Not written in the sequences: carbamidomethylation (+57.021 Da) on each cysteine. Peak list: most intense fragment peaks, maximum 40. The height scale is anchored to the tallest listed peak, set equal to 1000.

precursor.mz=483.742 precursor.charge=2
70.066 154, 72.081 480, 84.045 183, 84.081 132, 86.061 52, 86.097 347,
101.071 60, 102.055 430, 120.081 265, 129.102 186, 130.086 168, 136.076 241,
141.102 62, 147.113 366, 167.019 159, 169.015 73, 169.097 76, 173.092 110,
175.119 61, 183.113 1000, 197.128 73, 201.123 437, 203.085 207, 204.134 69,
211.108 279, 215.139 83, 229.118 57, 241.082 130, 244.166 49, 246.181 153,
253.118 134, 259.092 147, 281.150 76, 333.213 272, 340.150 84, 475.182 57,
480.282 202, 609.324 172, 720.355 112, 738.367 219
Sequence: EVEEFSVK - 99%
Modifications: none; Elemental formula: C43H67N9O16; Calculated monoisotopic mass: 965.4706 Da; Intensity explained: 59%; Bonds covered: 6 of 7; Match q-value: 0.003; Protein: Serine hydroxymethyltransferase (PLOB_00004767, A0ABN8N752); Protein's organism: Porites lobata; Observed mass: 965.469 Da
Assignments: 72.081 -> immonium V | 201.123 -> a(2) | 102.055 -> a(1) | 147.113 -> y(1) | 211.108 -> b(2)-H2O | 333.213 -> y(3) | 120.081 -> immonium F | 738.367 -> y(6) | 480.282 -> y(4) | 129.102 -> y(1)-H2O | 84.045 -> immonium E-H2O | 609.324 -> y(5) | 130.086 -> y(1)-NH3 | 246.181 -> y(2) | 259.092 -> internal EE | 84.081 -> immonium K-NH3 | 241.082 -> internal EE-H2O | 720.355 -> y(6)-H2O | 340.150 -> b(3)-H2O | 229.118 -> b(2)

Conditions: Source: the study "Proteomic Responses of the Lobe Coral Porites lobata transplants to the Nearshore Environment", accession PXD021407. The origin of the sample is Porites lobata. Reciprocal transplant experiment with lobe coral colonies from a polluted nearshore site and a less polluted offshore site, testing whether the populations are locally adapted. Fragments of three colonies per population were back- or cross-transplanted for 30 days (4 origin-by-site treatments) and the coral host proteome was compared. Coral host S9 fraction in 6 M urea, centrifuged to remove zooxanthellae; reduced, alkylated, trypsin-digested; nanoLC C18 (5-35% acetonitrile, 90 min) on Q Exactive, top-20 DDA, triplicate injections, QC every 5th injection. Experimental condition: material: coral fragment; extract: host S9 post-mitochondrial protein fraction, tryptic digest. Enzyme used for proteolysis: trypsin. Spectra were acquired by HCD fragmentation; the instrument was Q Exactive.